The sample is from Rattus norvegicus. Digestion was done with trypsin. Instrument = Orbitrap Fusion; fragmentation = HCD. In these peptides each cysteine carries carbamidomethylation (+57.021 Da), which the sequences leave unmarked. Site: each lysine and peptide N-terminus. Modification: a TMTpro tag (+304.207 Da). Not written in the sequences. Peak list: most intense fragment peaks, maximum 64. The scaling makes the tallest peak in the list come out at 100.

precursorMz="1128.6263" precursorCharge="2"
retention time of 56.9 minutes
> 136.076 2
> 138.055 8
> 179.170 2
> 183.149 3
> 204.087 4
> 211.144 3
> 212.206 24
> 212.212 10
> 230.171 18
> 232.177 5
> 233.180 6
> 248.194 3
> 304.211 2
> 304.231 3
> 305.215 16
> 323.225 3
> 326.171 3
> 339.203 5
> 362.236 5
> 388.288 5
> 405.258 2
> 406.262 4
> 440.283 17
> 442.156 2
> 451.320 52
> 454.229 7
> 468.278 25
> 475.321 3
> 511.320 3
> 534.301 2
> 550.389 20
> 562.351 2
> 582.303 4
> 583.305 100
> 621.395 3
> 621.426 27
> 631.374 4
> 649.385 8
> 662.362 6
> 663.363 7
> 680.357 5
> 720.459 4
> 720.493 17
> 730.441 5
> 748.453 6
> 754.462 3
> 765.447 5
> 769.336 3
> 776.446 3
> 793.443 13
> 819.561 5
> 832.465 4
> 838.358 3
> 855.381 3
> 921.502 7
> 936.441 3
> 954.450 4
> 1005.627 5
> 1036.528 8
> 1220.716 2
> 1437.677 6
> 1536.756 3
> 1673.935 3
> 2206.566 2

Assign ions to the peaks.
y1 at 451.320 | y2 at 550.389 | y3 at 621.426 | y4 at 720.493 | y5 at 819.561 | y7 at 1005.627 | y9 at 1220.716 | y13 at 1673.935 | b1 at 468.278 | b2 at 583.305 | b3 at 680.357 | b4 at 793.443 | b5 at 921.502 | b6 at 1036.528 | b10 at 1437.677 | b11 at 1536.756 | a1 at 440.283 | a4 at 765.447 | internal-PL-CO at 183.149 | internal-PL at 211.144 | internal-DPL at 326.171 | internal-PLQ at 339.203 | internal-DPLQ at 454.229 | immonium Y at 136.076 | intact tag at 305.215

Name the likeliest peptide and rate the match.
YDPLQDNTGEVVAVK
Confidence: 99%
Probably mixed in: GLSSVPEVAEVETTTK (2+, m/z 1128.14): b2 at 475.321 | b3 at 562.351 | b4 at 649.385 | b5 at 748.453 | y4 at 754.462